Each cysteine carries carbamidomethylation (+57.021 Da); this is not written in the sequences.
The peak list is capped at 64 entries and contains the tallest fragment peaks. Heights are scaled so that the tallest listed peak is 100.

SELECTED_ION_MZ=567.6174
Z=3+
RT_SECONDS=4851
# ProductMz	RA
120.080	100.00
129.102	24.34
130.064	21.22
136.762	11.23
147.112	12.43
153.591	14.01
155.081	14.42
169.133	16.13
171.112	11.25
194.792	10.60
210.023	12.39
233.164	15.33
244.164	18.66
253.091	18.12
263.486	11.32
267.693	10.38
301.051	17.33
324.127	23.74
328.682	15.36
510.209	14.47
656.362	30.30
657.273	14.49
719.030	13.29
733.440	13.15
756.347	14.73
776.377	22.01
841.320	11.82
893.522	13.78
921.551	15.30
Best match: DHAWFVAFAPVDTPK
ID confidence: confident, 99%
Elemental formula: C82H113N19O21
Monoisotopic mass: 1699.8358 Da
Error: -3.2 ppm
Intensity explained: 55%
Cleavages seen: 8 of 14
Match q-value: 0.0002
Protein: Penicillin-binding protein 2 (mrdA, A0A0K2G8K4)
Protein positions: 554-568
Order taken from the database: D1-H2, A7-A9, P10-T13
Peaks accounted for: 120.080: immonium F; 129.102: y1-H2O; 147.112: y1; 171.112: int(VA); 244.164: y2; 253.091: b2; 324.127: b3; 328.682: y6²⁺; 510.209: b4; 656.362: y6; 657.273: b5; 756.347: b6

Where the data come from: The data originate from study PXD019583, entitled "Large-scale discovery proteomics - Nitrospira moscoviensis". Biological source: Nitrospira moscoviensis. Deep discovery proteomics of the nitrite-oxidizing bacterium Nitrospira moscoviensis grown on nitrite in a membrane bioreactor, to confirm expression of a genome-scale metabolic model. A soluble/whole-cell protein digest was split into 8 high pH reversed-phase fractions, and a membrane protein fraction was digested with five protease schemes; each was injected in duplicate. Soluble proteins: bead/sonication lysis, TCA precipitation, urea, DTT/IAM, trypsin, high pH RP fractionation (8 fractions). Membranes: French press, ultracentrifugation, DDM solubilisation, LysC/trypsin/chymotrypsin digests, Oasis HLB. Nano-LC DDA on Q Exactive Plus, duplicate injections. Sample details: run type: fraction series; strain: M-1; genome: NZ_CP011801.1; material: cells; medium: NOB mineral salts medium with nitrite; setting: membrane bioreactor, steady state; extract: soluble protein fraction, high pH reversed-phase fractionated; fraction: high pH fraction 7. Digestion was done with trypsin.